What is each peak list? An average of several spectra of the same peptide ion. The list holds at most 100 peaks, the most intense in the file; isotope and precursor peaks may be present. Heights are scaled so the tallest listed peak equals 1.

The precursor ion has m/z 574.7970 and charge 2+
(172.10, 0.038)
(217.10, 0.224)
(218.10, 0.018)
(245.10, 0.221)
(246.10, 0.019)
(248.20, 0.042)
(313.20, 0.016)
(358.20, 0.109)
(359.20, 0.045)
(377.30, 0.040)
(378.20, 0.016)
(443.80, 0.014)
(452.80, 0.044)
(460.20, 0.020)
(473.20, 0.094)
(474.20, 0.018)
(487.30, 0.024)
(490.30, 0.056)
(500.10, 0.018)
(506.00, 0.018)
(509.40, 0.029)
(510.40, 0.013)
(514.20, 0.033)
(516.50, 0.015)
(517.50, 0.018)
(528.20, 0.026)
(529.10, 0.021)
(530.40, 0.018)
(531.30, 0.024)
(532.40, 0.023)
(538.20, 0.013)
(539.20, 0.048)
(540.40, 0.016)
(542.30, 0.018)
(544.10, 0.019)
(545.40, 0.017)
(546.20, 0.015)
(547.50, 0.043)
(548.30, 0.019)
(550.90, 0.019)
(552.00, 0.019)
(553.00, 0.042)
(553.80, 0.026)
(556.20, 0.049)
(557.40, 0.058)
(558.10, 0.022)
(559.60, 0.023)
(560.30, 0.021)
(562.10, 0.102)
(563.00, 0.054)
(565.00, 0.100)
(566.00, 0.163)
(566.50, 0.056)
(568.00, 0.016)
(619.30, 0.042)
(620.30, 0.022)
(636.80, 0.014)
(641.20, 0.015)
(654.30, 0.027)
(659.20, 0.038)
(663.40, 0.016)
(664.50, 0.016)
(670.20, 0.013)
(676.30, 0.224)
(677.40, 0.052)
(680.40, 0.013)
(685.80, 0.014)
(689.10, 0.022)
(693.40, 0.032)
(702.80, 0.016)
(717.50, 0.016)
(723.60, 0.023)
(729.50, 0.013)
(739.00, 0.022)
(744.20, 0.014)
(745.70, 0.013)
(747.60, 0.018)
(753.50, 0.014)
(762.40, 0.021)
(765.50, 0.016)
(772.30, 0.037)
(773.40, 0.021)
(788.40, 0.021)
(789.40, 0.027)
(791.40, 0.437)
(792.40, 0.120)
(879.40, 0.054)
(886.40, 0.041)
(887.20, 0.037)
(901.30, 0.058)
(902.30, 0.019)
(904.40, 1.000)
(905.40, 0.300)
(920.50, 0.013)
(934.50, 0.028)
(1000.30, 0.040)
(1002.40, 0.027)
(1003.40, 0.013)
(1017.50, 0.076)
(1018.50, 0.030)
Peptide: MLLDGEIETK
Estimated probability: 99%
Elemental formula: C49H85N11O18S | Backbone bonds with an ion: 9 of 9 | Taxon: Rattus norvegicus | Order taken from the database: none
Fragment matches: 217.10: a2; 245.10: b2; 248.20: y2; 358.20: b3; 377.30: y3; 473.20: b4; 474.20: b4 iso1; 490.30: y4; 566.00: precursor-H2O²⁺; 619.30: y5; 620.30: y5 iso1; 676.30: y6; 677.40: y6 iso1; 772.30: b7; 791.40: y7; 792.40: y7 iso1; 886.40: y8-H2O; 901.30: b8; 902.30: b8 iso1; 904.40: y8; 905.40: y8 iso1; 1002.40: b9; 1003.40: b9 iso1; 1017.50: y9; 1018.50: y9 iso1

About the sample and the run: Biological source: Rattus norvegicus. Fragmentation: CID. Low-resolution MS/MS; allow 0.5 m/z on fragment masses.